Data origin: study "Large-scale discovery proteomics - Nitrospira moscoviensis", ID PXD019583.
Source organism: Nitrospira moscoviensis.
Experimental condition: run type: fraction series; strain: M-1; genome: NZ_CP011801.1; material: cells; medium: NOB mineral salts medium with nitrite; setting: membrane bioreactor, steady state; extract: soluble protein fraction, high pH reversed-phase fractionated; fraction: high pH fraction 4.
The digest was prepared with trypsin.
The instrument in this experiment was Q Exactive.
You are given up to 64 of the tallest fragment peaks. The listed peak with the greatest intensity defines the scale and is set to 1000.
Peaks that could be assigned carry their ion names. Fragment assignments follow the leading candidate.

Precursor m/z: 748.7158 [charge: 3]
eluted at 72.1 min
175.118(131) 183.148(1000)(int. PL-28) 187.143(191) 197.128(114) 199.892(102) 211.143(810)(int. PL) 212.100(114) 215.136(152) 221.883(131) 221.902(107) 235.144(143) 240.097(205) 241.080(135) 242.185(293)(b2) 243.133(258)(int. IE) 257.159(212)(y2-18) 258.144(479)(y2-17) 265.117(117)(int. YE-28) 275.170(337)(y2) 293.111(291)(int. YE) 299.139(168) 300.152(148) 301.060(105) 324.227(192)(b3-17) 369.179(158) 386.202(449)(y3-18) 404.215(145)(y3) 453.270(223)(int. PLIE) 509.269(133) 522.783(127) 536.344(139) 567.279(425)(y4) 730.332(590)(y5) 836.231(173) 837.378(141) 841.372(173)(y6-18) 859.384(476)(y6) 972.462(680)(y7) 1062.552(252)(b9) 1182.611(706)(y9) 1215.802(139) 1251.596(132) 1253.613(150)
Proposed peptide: LKVYEEQTAPLIEYYEQK
Confidence: very likely, 90%
Close rivals: n/a
Monoisotopic mass: 2243.1362 Da; Precursor mass error: -4.7 ppm; Backbone bonds with an ion: 8 of 17; From protein: Adenylate kinase (adk, A0A0K2G9N7); Neutral mass: 2243.126 Da